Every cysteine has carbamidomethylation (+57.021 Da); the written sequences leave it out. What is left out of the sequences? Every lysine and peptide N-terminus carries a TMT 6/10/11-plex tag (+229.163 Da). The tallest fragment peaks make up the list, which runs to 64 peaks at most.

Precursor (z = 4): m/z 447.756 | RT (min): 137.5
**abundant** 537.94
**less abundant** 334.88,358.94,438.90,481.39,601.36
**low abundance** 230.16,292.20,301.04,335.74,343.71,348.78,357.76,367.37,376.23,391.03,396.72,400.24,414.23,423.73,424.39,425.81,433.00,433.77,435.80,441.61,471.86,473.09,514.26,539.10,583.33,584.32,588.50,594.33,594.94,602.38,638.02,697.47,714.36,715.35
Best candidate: AVNSILDLVHHANR
Posterior probability: 99%
Modifications: only the fixed ones | Elemental formula: C75[13C]4H131N24[15N]O22 | Calculated mass: 1787.0005 Da | Share of listed intensity explained: 65% | Cleavages seen: 6 of 13 | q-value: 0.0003 | Precursor neutral mass: 1786.995 Da
Annotation: 358.94 = y9^3, 367.37 = y6^2, 423.73 = y7^2, 481.39 = y8^2, 514.26 = b3, 537.94 = y9^2, 583.33 = b4-H2O, 584.32 = b4-H2O+i, 594.33 = y10^2, 601.36 = b4, 602.38 = b4+i, 714.36 = b5

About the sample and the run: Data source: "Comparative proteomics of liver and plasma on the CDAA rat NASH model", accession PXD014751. Origin (species): Rattus norvegicus. Experimental condition: strain: Han Wistar (RjHan:WI); time: 12 weeks on diet; diet: CDAA and CSAA animals mixed in one TMT plex. Proteolysis was carried out with trypsin. MS2 spectra: CID, acquired on Orbitrap Fusion Lumos. Fragments were measured at unit resolution, so match them within 0.5 m/z.